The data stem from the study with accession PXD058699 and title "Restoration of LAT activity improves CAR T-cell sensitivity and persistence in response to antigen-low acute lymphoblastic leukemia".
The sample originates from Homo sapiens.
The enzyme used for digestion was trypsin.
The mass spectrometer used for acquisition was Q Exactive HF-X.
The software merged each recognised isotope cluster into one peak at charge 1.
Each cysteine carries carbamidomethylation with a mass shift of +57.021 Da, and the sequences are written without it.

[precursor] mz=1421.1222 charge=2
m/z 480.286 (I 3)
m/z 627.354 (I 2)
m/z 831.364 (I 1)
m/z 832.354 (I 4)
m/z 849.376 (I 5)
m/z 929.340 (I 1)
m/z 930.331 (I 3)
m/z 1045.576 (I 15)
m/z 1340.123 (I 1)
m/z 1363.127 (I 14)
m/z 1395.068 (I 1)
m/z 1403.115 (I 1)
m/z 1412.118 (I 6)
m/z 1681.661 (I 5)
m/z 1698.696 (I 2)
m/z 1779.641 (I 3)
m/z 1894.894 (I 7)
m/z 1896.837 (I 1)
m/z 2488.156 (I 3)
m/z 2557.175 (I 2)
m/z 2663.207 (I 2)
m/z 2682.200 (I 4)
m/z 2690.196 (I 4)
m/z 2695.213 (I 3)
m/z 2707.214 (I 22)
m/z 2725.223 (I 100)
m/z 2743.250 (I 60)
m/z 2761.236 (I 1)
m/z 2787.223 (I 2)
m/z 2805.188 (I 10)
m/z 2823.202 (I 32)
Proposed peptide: QGS(+79.97)R(+6.02)ESTDGSTNSNSSDGTFIFPTTR(+6.02) [0.25]; QGSR(+6.02)ES(+79.97)TDGSTNSNSSDGTFIFPTTR(+6.02) [0.25]; QGSR(+6.02)EST(+79.97)DGSTNSNSSDGTFIFPTTR(+6.02) [0.05]; other [0.45]
Peak annotations (first sequence): y4 = 480.286, y5 = 627.354, b8-H3PO4 = 849.376, b8-H2O = 929.340, b8-NH3 = 930.331, y9 = 1045.576, precursor-H2O²⁺ = 1412.118, b16 = 1681.661, b17-H3PO4 = 1698.696, b17-NH3 = 1779.641, y18 = 1894.894